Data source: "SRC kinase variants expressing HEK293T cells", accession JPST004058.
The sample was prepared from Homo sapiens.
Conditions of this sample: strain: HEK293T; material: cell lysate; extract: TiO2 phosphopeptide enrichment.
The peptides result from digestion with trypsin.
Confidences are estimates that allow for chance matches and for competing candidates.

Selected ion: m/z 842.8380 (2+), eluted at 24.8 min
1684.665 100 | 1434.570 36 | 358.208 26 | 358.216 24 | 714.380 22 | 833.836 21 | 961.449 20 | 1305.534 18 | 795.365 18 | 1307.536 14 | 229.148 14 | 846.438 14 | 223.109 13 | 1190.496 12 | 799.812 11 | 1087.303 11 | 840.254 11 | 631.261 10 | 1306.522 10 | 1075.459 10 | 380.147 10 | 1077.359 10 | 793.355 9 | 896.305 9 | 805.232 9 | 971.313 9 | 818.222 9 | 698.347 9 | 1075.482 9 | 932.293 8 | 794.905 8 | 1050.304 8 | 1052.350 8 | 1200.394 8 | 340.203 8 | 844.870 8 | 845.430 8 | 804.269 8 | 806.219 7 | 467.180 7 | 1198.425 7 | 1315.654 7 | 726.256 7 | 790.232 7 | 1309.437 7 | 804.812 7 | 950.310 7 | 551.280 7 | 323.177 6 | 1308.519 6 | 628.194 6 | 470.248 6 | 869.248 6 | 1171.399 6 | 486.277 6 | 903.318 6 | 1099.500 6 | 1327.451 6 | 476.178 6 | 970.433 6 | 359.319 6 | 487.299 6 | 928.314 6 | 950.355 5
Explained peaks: a2 223.109 | y3 358.208 | b3 380.147 | y6 714.380 | p-H2O++ 833.836 | b7 840.254 | y7 845.430 | y9 1075.482 | y10 1190.496 | y11 1305.534 | b11-H2O 1309.437 | b11 1327.451 | y12 1434.570 | p 1684.665
Match: SYEDDDDMDLQPNK
Est. probability: 0.99
Calculated mass: 1683.6570 Da
Precursor mass error: +2.6 ppm
Bonds covered: 7 of 13
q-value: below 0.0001
Source protein: Mini-chromosome maintenance complex-binding protein (MCMBP, Q9BTE3)
Location: 167-180
Precursor neutral mass: 1683.661 Da
Order not shown by the fragments: S1-Y2, D9-Q11, P12-K14